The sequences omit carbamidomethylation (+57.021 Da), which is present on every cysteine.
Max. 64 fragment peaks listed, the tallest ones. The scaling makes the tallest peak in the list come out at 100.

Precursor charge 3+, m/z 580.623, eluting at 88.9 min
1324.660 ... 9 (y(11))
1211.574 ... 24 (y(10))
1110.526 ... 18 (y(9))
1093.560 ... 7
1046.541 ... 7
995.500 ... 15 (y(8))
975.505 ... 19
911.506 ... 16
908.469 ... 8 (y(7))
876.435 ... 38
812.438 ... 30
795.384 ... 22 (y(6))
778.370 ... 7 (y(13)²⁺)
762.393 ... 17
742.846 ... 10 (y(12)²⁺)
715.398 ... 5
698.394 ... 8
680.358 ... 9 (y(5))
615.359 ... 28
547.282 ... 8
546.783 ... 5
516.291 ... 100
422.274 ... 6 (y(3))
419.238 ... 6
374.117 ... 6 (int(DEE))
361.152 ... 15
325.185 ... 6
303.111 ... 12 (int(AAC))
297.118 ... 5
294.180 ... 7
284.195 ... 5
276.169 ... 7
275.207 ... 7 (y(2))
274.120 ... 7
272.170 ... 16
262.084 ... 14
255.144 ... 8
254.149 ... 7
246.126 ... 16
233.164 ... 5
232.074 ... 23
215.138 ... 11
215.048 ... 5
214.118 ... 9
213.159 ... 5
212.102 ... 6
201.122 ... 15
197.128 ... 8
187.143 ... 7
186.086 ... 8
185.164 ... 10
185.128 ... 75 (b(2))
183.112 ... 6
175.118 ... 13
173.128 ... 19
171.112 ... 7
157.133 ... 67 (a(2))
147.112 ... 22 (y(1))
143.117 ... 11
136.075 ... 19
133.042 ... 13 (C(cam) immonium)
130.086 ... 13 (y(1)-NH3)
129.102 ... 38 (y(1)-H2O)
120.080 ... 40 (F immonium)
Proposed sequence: LAACLTDSIDEEFKK
Confidence in the match: 99%
Other possibilities: none
Molecular formula: C75H122N18O27S | Share of listed intensity explained: 41% | From protein: Nuclear GTPase SLIP-GC-like (LOC115575308, A0A671XZ18) | Species: Sparus aurata | Measured neutral mass: 1738.847 Da | Stretches of unproven order: L1-A2

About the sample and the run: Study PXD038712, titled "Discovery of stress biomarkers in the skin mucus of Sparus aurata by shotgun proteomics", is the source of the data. The sample material stems from Sparus aurata. The sample: material: skin mucus; treatment: hypoxia. The proteins had been digested by trypsin. The instrument was Q Exactive.